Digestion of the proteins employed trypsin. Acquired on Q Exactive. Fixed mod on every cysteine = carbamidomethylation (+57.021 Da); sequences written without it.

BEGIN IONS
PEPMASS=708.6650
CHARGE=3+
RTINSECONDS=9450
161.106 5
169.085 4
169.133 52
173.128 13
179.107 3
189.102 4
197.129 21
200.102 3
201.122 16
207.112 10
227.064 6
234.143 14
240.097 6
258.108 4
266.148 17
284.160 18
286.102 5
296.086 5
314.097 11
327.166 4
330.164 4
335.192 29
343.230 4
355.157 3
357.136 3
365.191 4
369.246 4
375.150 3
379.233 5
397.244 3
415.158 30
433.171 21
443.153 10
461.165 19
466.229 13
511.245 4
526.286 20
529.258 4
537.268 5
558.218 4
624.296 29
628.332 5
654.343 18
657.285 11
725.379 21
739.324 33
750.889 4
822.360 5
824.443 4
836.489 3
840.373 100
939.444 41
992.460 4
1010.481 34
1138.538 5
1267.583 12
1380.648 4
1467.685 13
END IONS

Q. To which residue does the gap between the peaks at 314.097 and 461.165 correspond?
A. That is a gap of 147.068, so it matches phenylalanine (F) (residue mass 147.068).

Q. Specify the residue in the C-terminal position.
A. Residue: lysine (K).

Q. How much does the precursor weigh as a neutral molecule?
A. 2122.973 Da. Working: subtract the proton mass 1.00728 from the m/z, then multiply by 3.

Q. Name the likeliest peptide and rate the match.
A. [Gln->pyro-Glu]-QDSFPVSLEQAVTDSAMTSK
Match probability: 99%

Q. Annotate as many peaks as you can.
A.
y2+: 234.143
y3+: 335.192
y4+: 466.229
y5+: 537.268
y6+: 624.296
y7+: 739.324
y8+: 840.373
y9+: 939.444
y10+: 1010.481
y11+: 1138.538
y12+: 1267.583
y13+: 1380.648
y14+: 1467.685
b2+: 227.064
b3+: 314.097
b4+: 461.165
b5+: 558.218
b6+: 657.285
y8-H2O+: 822.360
y10-H2O+: 992.460
b3-H2O+: 296.086
b4-H2O+: 443.153
a3+: 286.102
a4+: 433.171
int(PV-CO): 169.133
int(SL-CO): 173.128
int(PV): 197.129
int(QA): 200.102
int(SL): 201.122
int(EQ-H2O): 240.097
int(EQ): 258.108
int(PVS-H2O): 266.148
int(PVS): 284.160
int(SLE): 330.164
int(TDSA): 375.150
int(PVSL): 397.244
int(PVSLE): 526.286
int(PVSLEQ): 654.343

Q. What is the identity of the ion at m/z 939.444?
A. m/z 939.444 represents y9+, namely the last 9 residues (VTDSAMTSK), charge 1+.